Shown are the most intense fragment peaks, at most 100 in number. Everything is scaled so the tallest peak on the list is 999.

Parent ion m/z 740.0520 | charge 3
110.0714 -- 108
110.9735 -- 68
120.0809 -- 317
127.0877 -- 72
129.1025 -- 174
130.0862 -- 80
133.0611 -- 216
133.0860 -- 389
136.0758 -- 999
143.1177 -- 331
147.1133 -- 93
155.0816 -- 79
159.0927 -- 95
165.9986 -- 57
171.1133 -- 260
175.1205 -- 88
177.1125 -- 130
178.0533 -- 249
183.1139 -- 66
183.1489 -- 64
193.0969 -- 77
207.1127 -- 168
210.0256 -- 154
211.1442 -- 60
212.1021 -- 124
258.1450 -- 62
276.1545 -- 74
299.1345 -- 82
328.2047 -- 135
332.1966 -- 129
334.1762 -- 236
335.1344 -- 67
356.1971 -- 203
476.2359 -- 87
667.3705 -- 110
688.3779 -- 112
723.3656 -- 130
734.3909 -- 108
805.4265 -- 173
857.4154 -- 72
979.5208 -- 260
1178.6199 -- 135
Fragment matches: 147.1133: y1 +K, 276.1545: y2 +E, 476.2359: y4 +AE, 688.3779: y6 +VL, 723.3656: y13++, 171.1133: b2 +VA, 334.1762: b3 +Y, 129.1025: y1-H2O, 130.0862: y1-NH3, 258.1450: y2-H2O, 143.1177: a2, 110.0714: Imm-H, 136.0758: Imm-Y
Peptide: VAYATGPLGAYSELHVLAEEK - 90%
Modifications: none
Theoretical neutral mass: 2217.1317 Da
Precursor mass error: +1.1 ppm
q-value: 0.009
Stretches of unproven order: V1-A2, A4-L8, G9-H15, V16-L17, A18-E19

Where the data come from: The protease here was trypsin. Note that the instrument was Orbitrap Fusion. Multiply charged fragments may be listed at their singly charged m/z, since the data were charge-deconvoluted.